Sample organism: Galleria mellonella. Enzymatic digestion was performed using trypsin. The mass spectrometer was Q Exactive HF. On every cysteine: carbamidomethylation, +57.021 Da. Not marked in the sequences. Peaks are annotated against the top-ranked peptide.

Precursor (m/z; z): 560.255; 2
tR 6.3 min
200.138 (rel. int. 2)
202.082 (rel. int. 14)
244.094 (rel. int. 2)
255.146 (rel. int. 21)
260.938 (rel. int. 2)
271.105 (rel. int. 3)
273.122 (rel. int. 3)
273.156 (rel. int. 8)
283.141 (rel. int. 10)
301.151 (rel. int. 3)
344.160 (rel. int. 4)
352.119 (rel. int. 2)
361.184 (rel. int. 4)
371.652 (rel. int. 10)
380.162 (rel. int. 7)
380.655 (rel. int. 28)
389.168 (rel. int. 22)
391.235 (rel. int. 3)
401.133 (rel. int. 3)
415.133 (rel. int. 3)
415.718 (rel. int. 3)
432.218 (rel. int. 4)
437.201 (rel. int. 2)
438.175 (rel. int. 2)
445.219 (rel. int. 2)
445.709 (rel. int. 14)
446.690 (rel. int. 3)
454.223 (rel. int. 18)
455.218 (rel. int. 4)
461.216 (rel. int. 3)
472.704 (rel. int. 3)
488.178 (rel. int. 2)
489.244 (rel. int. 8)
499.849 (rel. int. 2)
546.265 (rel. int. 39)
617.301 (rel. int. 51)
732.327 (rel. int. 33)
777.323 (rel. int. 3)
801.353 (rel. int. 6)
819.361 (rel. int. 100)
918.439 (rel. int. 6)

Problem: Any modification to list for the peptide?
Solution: Nope.

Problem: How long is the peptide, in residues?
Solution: Its length is 13 residues.

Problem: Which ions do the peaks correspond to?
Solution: 361.184 -> y3, 432.218 -> y4, 489.244 -> y5, 546.265 -> y6, 617.301 -> y7, 732.327 -> y8, 819.361 -> y9, 202.082 -> b3, 301.151 -> b4, 273.122 -> y2-NH3, 344.160 -> y3-NH3, 801.353 -> y9-H2O, 283.141 -> b4-H2O, 273.156 -> a4, 244.094 -> int DAG, 389.168 -> int SVSD

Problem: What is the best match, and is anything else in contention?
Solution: GGSVSDAGGAADR
Confidence: 99%

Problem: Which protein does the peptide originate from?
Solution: vesicle-fusing ATPase (LOC113521577, A0A6J1X7Q9), residues 585 to 597.

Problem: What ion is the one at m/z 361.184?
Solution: What appears at m/z 361.184 is y3, namely the last 3 residues (ADR), charge 1+.

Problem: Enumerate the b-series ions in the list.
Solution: b3 and b4.

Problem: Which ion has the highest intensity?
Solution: The signal at m/z 819.361 corresponds to y9, namely the last 9 residues (SDAGGAADR), charge 1+.